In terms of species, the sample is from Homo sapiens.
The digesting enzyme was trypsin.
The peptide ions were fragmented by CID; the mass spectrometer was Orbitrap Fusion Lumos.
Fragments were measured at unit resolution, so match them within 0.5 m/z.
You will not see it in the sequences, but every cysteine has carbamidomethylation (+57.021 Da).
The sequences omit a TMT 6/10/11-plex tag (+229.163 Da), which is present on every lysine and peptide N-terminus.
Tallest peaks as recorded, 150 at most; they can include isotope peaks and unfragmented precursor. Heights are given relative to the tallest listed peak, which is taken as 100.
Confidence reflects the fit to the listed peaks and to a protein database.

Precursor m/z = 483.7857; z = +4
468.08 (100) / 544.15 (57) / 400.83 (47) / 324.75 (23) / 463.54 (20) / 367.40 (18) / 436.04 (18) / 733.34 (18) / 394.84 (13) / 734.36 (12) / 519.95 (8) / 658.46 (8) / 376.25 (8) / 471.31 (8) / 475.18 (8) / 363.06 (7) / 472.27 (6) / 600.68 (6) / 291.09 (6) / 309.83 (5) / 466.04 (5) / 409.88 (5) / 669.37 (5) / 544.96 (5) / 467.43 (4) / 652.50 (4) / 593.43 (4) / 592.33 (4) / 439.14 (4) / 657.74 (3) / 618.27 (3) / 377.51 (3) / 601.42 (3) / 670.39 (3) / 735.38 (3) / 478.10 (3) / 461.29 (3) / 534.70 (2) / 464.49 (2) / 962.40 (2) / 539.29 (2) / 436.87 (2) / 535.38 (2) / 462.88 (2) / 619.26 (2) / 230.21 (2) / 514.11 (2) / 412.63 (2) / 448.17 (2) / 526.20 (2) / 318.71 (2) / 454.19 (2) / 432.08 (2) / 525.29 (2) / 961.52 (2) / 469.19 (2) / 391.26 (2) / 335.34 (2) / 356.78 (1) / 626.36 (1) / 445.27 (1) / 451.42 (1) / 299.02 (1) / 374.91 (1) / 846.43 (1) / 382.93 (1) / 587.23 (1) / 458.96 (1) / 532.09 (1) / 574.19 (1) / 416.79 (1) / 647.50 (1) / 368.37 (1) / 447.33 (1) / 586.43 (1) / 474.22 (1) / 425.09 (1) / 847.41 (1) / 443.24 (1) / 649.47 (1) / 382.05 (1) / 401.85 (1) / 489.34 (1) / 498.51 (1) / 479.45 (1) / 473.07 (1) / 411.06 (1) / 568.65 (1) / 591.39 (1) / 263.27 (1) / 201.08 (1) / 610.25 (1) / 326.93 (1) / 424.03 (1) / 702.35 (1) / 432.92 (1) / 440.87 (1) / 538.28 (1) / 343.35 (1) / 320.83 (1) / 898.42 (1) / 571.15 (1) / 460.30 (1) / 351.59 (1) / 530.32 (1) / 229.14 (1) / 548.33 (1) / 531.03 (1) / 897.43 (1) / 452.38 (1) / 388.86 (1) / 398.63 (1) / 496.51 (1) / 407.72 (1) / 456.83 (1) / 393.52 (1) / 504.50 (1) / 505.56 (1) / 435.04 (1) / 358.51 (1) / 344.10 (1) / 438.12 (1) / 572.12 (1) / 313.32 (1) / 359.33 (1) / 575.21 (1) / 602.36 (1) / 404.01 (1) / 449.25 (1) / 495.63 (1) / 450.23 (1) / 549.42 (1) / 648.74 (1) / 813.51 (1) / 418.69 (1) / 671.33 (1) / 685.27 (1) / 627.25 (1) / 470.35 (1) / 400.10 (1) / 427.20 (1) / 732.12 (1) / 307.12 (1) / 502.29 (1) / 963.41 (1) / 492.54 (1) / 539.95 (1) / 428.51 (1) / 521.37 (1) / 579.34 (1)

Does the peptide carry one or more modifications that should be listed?
Yes, namely oxidation on M4.

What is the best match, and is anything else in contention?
{"LGAM[Oxidation]DIDTHKK": 0.99}

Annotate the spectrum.
b5++ or y2++ 367.40
y1 376.25
y6+++ 400.83
y3++ 436.04
b3 471.31
b10+++ 519.95
y5++ 544.15
b4 618.27
b5 or y2 733.34

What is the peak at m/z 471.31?
The peak at m/z 471.31 is assigned to b3, which represents the first 3 residues (LGA), charge 1+.

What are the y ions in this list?
y1, y3, y5 and y6.

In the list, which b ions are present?
b3, b4 and b10.